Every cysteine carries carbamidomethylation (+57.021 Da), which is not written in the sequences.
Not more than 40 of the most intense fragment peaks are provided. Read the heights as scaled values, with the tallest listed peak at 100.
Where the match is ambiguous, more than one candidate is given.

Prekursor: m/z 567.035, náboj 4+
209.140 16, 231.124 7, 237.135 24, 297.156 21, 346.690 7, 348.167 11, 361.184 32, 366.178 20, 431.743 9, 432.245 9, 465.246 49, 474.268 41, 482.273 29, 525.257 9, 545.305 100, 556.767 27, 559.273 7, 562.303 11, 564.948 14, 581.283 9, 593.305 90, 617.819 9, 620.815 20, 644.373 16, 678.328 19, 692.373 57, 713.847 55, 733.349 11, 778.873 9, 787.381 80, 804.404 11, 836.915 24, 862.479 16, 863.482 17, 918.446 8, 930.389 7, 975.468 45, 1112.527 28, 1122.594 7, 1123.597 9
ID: HVEVQVFADKHGNCVALGER (prob. 99%)
Modifications: only the fixed ones; Intensity explained: 83%; Backbone bonds with an ion: 16 of 19; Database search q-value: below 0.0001; Organism: Chaetomium thermophilum; Neutral mass: 2264.111 Da; Stretches of unproven order: H1-V2, G18-R20
Peak assignments: y_3 +GER (361.18) | y_4 +L (474.27) | y_5 +A (545.31) | y_6 +V (644.37) | y_7 +C (804.40) | y_8 +N (918.45) | y_9 +G (975.47) | y_10 +H (1112.53) | y_10++ (556.77) | y_11++ +K (620.82) | y_12++ +D (678.33) | y_13++ +A (713.85) | y_14++ +F (787.38) | y_14+++ (525.26) | y_15++ +V (836.92) | b_2 +HV (237.14) | b_3 +E (366.18) | b_4 +V (465.25) | b_5 +Q (593.31) | b_5++ (297.16) | b_6 +V (692.37) | b_6++ (346.69) | y_14-NH3++ (778.87) | b_3-H2O (348.17) | a_2 (209.14)

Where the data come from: The biological material was derived from Thermochaetoides thermophila. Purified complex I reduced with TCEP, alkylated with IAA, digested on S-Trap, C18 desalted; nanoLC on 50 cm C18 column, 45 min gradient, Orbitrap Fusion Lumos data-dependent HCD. Recorded for this sample: material: purified mitochondrial complex I. Proteins were cut into peptides with trypsin. Acquisition: HCD on Orbitrap Fusion Lumos.